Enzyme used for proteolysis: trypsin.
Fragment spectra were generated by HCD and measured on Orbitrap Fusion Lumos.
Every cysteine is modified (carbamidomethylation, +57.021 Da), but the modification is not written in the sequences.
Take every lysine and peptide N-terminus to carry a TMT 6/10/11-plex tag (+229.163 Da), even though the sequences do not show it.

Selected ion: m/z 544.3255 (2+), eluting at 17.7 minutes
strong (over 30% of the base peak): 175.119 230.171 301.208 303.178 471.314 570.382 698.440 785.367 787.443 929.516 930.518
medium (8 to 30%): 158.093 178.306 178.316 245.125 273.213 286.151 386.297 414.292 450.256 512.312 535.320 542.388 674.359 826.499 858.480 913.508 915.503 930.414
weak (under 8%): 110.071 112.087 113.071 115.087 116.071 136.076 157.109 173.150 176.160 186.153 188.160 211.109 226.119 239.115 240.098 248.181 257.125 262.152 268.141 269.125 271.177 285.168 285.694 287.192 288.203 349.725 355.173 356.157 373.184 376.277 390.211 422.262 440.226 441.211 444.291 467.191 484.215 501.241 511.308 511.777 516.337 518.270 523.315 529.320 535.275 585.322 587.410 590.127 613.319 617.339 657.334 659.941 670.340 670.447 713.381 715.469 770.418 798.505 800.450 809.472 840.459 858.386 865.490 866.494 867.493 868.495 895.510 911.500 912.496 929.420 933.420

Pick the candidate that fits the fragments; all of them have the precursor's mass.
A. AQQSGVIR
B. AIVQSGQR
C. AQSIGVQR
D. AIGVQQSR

D; AIGVQQSR. Per candidate, the matched b and y ions number 6 for A, 6 for B, 4 for C and 13 for D.

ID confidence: high, 99%
Fragment ions:
112.09 → immonium R-17
157.11 → y1-18
158.09 → y1-17
175.12 → y1
230.17 → whole tag
245.13 → y2-17
262.15 → y2
273.21 → a1
301.21 → b1
373.18 → y3-17
386.30 → a2
390.21 → y3
414.29 → b2
471.31 → b3
501.24 → y4-17
518.27 → y4
535.32 → precursor-18^2
542.39 → a4
570.38 → b4
617.34 → y5
657.33 → y6-17
670.45 → a5
674.36 → y6
698.44 → b5
770.42 → y7-17
787.44 → y7
798.51 → a6
809.47 → b6-17
826.50 → b6